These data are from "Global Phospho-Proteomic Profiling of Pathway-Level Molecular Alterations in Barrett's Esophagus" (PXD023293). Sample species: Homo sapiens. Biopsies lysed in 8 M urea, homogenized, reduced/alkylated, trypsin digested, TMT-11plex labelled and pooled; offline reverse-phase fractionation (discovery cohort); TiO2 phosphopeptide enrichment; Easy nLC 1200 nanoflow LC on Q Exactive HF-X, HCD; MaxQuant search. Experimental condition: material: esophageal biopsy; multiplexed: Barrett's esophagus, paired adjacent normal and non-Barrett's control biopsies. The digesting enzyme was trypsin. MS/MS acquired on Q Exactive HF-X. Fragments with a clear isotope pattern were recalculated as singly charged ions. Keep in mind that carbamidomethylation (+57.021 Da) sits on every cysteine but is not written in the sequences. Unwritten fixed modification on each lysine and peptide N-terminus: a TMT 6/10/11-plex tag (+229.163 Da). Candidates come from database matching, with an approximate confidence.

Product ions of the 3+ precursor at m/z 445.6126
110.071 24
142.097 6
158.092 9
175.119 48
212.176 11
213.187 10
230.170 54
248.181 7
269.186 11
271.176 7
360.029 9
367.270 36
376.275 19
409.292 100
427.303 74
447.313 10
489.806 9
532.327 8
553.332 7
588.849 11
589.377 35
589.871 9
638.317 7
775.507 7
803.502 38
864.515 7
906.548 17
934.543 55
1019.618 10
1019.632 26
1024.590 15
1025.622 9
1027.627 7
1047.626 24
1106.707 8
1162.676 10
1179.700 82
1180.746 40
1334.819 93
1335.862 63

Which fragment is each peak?
y1 +R (175.12), y4 +MIL (532.33), b3 +SKE (803.50), b4 +M (934.54), b5 +I (1047.63), y1-NH3 (158.09), y2-NH3 (271.18), a3 (775.51), a4 (906.55), a5 (1019.63), precursor (1334.82), whole tag (230.17)

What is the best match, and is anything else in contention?
SKEMILR (probable, 95%)

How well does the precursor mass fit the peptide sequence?
Using the theoretical m/z of 445.6125, one obtains an error of +0.2 ppm.

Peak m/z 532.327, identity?
The peak at m/z 532.327 is the ion y4, which here means the last 4 residues (MILR), charge 1+.

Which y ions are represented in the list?
y1 and y4.

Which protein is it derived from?
Fibroleukin (FGL2, Q14314), residues 295 to 301.